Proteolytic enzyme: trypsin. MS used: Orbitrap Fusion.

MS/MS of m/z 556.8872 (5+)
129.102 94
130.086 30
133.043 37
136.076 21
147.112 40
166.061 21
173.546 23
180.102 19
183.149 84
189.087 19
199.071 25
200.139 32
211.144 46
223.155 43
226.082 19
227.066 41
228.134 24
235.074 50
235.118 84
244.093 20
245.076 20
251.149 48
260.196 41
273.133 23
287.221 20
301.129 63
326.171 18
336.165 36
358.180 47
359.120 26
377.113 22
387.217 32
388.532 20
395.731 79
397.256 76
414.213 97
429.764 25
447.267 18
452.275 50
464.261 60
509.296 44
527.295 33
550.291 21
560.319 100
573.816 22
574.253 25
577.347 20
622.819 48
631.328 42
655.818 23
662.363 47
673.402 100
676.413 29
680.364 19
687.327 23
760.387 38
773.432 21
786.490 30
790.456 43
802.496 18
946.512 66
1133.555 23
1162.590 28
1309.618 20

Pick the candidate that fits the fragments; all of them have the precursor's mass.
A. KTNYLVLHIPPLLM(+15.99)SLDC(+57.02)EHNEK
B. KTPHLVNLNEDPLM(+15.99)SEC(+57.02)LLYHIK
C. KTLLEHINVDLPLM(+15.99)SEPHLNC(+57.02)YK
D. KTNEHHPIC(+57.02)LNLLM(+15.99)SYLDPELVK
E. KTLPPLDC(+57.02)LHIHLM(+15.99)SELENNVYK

(B)
How many b and y ions does each candidate match? 1 for A, 19 for B, 2 for C, 1 for D and 1 for E.

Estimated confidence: almost certain
Peak assignments: 560.319 (y4) | 673.402 (y5) | 414.213 (int LYH) | 129.102 (y1-H2O) | 183.149 (int PL-CO) | 235.118 (int PH) | 395.731 (b7²⁺) | 397.256 (y3) | 946.512 (y7) | 301.129 (int YH) | 464.261 (b4) | 452.275 (b8²⁺) | 235.074 (int M(+15.99)S) | 251.149 (int HL) | 622.819 (b11-NH3²⁺) | 358.180 (int PLM(+15.99)) | 211.144 (int PL) | 509.296 (b9²⁺) | 223.155 (int HL-CO) | 790.456 (b7) | 631.328 (b11²⁺) | 227.066 (int ED-H2O) | 260.196 (y2) | 147.112 (y1) | 760.387 (y12²⁺) | 133.043 (C(cam) immonium) | 336.165 (int TPH) | 527.295 (int LLYH) | 200.139 (int NL-CO) | 387.217 (b7-NH3²⁺) | 786.490 (y6) | 130.086 (y1-NH3) | 676.413 (b6) | 1162.590 (y9) | 359.120 (int NED) | 574.253 (int PLM(+15.99)SE) | 228.134 (int NL) | 273.133 (int YH-CO) | 573.816 (b10²⁺) | 377.113 (int SEC(+57.02)) | 136.076 (Y immonium) | 773.432 (b7-NH3) | 244.093 (int NE) | 577.347 (b5) | 245.076 (int ED) | 1309.618 (y10) | 226.082 (int NE-H2O) | 326.171 (int DPL) | 447.267 (int PHLV)